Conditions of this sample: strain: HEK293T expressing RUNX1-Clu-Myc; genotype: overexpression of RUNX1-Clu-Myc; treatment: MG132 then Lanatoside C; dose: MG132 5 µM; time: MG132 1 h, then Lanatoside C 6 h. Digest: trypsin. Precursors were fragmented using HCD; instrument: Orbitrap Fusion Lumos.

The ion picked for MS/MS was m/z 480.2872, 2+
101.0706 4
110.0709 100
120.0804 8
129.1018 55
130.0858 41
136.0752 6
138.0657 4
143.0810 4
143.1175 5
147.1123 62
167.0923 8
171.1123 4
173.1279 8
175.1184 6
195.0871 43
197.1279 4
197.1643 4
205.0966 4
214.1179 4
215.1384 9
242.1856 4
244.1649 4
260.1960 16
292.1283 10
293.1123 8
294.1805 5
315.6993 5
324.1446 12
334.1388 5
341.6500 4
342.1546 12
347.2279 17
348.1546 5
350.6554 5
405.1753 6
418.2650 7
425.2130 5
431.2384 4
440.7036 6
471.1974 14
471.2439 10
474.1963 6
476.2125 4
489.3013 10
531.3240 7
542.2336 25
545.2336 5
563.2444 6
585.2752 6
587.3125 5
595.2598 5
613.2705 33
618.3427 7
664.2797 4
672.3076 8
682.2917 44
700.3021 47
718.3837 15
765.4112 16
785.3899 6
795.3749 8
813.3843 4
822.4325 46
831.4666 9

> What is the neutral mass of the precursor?
Multiplying (m/z − 1.00728) by 2 gives a neutral mass of 958.560 Da.

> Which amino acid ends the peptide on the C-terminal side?
Residue: lysine (K).

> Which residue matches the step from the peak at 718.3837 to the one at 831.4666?
The gap comes to 113.0829. The residue that fits is leucine or isoleucine (L/I), residue mass 113.0841.

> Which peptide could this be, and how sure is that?
KLSSHIFK [fairly confident, 90%]

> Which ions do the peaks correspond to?
  110.0709 imm(H)
  120.0804 imm(F)
  129.1018 y1-H2O
  130.0858 y1-NH3
  147.1123 y1
  242.1856 b2
  294.1805 y2
  425.2130 int. LSSH
  718.3837 y6
  831.4666 y7

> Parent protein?
Olfactory receptor 4K3 (OR4K3, Q96R72), residues 300 to 307.